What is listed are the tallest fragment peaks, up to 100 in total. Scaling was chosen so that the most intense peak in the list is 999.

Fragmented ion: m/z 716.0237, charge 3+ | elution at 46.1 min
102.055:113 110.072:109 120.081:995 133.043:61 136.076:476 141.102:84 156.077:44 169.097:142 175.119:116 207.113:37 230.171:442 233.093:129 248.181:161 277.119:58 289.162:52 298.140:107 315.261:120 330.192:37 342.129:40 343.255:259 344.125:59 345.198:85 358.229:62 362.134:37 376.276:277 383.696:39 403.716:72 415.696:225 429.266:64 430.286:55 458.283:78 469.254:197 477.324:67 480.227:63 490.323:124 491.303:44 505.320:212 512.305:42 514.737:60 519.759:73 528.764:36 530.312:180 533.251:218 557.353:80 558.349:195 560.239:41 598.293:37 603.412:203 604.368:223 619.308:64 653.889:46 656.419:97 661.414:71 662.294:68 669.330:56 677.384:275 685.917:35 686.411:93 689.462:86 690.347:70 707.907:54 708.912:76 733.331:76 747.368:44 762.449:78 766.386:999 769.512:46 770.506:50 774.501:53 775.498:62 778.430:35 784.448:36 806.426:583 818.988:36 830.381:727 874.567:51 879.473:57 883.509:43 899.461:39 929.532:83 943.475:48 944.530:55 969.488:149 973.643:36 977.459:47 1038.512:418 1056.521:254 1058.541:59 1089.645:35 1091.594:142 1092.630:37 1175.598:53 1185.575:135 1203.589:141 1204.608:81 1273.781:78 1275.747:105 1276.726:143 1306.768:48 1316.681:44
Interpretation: (+229.16)-QATFEYSFIPAEPM(+15.99)GGR
ID confidence: 0.95
Alternatives: (+229.16)-QATFEYSFIPAEP(+15.99)MGGR (confidence 0.05)
Precursor error: +4.1 ppm; Backbone bonds with an ion: 14 of 16; Taxon: Rattus norvegicus; Precursor neutral mass: 2145.049 Da
Fragment matches (top candidate): 102.055 -> Imm-E, 120.081 -> Imm-F, 136.076 -> Imm-Y, 141.102 -> internal PA-CO, 169.097 -> internal PA, 175.119 -> y1, 230.171 -> whole tag, 277.119 -> internal FE, 289.162 -> y3, 298.140 -> internal PAE, 358.229 -> b1, 383.696 -> y8-CH4SO++, 415.696 -> y8++, 429.266 -> b2, 469.254 -> y5-CH4SO, 512.305 -> b3-H2O, 530.312 -> b3, 533.251 -> y5, 598.293 -> y6-CH4SO, 662.294 -> y6, 669.330 -> y7-CH4SO, 677.384 -> b4, 733.331 -> y7, 766.386 -> y8-CH4SO, 778.430 -> a5, 806.426 -> b5, 830.381 -> y8, 879.473 -> y9-CH4SO, 943.475 -> y9, 969.488 -> b6, 1038.512 -> b7-H2O, 1056.521 -> b7, 1175.598 -> a8, 1185.575 -> b8-H2O, 1203.589 -> b8, 1316.681 -> b9

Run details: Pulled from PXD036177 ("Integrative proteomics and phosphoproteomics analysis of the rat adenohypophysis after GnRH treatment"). Sample: Rattus norvegicus. Sample details: material: adenohypophysis; multiplexed conditions: negative control and GnRH (gonadorelin) treated. The sample was digested using trypsin. The mass spectrometer used was Q Exactive HF, with HCD as the fragmentation method.